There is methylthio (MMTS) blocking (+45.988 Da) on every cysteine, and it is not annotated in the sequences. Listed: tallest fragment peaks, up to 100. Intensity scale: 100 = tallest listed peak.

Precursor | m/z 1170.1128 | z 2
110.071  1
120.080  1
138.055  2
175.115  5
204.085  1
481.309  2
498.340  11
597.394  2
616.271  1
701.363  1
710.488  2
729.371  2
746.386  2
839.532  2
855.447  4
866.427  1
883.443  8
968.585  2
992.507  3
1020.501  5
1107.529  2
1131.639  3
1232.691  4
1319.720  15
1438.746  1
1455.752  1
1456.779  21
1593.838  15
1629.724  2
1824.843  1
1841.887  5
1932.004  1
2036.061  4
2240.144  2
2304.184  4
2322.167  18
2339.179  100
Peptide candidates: {"VGFSQNLHHSTYEELVPLIR": "very high, 99%"}
Mods: none
Elemental formula: C106H163N29O31
Calculated monoisotopic mass: 2338.2070 Da
Mass error: +1.7 ppm
Cleavages seen: 11 of 19
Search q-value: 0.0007
Termini: one end was not made by the enzyme
Fragment ions: immonium H 110.071; immonium F 120.080; y4-NH3+ 481.309; y4+ 498.340; b6-NH3+ 616.271; y6+ 710.488; b7+ 746.386; y7+ 839.532; a8+ 855.447; b8-NH3+ 866.427; b8+ 883.443; y8+ 968.585; a9+ 992.507; b9+ 1020.501; b10+ 1107.529; y9+ 1131.639; y10+ 1232.691; y11+ 1319.720; y12+ 1456.779; y13+ 1593.838; b14+ 1629.724; b16-NH3+ 1824.843; b16+ 1841.887; y16-NH3+ 1932.004; y17+ 2036.061; y19+ 2240.144

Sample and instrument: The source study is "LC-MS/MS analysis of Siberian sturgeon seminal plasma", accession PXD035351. The sample comes from Acipenser baerii. The sample: material: seminal plasma; treatment: LH-RH injection. Digestion enzyme: trypsin. Mass spectrometer used: Orbitrap Exploris 480.